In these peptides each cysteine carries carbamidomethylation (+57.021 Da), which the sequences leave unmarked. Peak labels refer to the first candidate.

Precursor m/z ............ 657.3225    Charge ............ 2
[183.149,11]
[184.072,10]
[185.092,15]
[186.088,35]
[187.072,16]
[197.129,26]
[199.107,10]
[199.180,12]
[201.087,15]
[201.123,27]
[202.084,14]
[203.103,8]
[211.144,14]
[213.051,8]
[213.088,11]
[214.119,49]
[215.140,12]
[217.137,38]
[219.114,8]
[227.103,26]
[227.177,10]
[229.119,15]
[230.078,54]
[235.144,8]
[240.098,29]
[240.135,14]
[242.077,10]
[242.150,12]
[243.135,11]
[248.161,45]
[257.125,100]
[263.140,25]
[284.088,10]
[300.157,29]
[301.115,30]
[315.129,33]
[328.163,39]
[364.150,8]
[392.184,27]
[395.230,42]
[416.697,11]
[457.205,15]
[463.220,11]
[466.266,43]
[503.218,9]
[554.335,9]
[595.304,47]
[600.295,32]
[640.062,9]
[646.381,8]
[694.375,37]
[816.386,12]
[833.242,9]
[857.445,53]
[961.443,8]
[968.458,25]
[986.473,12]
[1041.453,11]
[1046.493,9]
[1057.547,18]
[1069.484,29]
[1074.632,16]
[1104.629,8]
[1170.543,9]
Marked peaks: 248.161 [y2] | 395.230 [y3] | 466.266 [y4] | 595.304 [y5] | 694.375 [y6] | 857.445 [y7] | 986.473 [y8] | 257.125 [b2] | 328.163 [b3] | 457.205 [b4] | 240.098 [b2-NH3] | 300.157 [internal VEA] | 315.129 [internal NAE] | 364.150 [internal AEY] | 392.184 [internal EYV] | 463.220 [internal AEYV]
First choice: (carb)-VNAEYVEAFTK, 85%; none of these, 15%
Mods: carbamylation on the N-terminus
Formula: C59H88N14O20
Calculated mass: 1312.6299 Da
Matched intensity: 42%
Neutral mass: 1312.630 Da
Order not fixed by the main ion series: V1-N2, T10-K11

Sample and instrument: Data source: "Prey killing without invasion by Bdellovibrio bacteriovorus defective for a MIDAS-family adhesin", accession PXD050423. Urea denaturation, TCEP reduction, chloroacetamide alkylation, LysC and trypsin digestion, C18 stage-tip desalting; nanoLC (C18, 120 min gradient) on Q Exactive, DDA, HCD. Experimental condition: organism: Escherichia coli prey with Bdellovibrio bacteriovorus predator; strain: B. bacteriovorus HD100 Δbd0875 on E. coli S17-1; material: empty bdelloplasts enriched by Percoll gradient; genotype: predator deletion of bd0875 (MIDAS adhesin). Digestion protease: trypsin. Run on Q Exactive, fragmented with HCD.